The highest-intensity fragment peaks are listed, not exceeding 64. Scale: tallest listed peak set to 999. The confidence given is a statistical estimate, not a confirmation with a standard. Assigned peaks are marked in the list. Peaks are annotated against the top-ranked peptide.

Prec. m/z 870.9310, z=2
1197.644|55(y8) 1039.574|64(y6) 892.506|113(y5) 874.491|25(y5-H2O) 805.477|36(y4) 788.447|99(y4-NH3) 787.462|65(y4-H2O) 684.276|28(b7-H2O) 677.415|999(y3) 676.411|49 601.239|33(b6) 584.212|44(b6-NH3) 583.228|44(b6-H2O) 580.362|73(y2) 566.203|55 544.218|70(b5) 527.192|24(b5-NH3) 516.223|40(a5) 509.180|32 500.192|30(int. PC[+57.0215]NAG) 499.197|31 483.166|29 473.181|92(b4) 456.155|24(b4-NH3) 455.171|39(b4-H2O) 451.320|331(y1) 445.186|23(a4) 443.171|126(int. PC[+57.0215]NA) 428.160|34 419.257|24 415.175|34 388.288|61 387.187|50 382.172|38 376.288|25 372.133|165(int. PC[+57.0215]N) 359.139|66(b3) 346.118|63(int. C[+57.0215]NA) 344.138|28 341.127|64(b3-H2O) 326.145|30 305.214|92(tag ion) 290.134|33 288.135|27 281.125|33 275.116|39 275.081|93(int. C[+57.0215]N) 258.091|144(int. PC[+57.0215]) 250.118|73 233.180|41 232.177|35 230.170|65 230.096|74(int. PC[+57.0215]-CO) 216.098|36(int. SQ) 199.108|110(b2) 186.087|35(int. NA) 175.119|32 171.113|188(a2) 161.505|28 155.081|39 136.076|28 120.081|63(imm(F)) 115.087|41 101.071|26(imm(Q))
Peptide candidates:
  TPC[+57.0215]NAGTFSQPEK[+304.2071] (prob. 99%)
Modified residues: carbamidomethylation on C3 and a TMTpro tag on K13
Molecular formula: C68[13C]7H118N18[15N]2O25S
Error: +0.1 ppm
Backbone bonds with an ion: 11 of 12
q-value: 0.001
Source protein: Mitotic checkpoint protein BUB3 (BUB3, O43684)
Position in protein: 127-139
Species: Homo sapiens
Precursor neutral mass: 1739.847 Da
Order not fixed by the main ion series: T1-P2

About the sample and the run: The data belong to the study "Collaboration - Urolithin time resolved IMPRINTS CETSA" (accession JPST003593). Organism(s): Homo sapiens. Experimental condition: strain: HEK293; material: cells; fraction: 2. The peptides result from digestion with trypsin. The mass spectrometer used was Q Exactive, with HCD as the fragmentation method.